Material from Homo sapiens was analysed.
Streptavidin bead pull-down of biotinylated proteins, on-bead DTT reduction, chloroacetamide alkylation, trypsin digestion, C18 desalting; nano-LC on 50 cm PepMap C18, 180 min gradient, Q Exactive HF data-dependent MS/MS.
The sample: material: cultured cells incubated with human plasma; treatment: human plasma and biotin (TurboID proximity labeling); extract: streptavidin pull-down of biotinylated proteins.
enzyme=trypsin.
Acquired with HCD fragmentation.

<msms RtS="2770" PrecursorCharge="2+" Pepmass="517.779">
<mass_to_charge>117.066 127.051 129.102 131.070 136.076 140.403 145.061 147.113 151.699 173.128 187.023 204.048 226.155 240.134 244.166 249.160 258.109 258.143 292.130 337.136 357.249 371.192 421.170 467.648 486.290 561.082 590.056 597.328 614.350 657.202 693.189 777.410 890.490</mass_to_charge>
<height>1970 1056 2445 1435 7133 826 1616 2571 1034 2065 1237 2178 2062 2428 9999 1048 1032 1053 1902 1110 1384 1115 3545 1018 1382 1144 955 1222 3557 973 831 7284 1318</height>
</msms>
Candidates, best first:
  GSIYQELPK: 99%
Modifications: none
Chemical formula: C47H75N11O15
Bond coverage: 7 of 8
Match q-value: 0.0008
Source protein: Stabilin-2 (STAB2, Q8WWQ8)
Protein's organism: Homo sapiens
Neutral mass: 1033.543 Da
Order not shown by the fragments: G1-S2
Fragment assignments: 117.066 = a2; 127.051 = b2-H2O; 129.102 = y1-H2O; 136.076 = imm Y; 145.061 = b2; 147.113 = y1; 226.155 = y2-H2O; 240.134 = b3-H2O; 244.166 = y2; 258.109 = int. QE; 258.143 = b3; 292.130 = int. YQ; 357.249 = y3; 371.192 = int. QEL; 421.170 = int. YQE; 486.290 = y4; 597.328 = y5-NH3; 614.350 = y5; 777.410 = y6; 890.490 = y7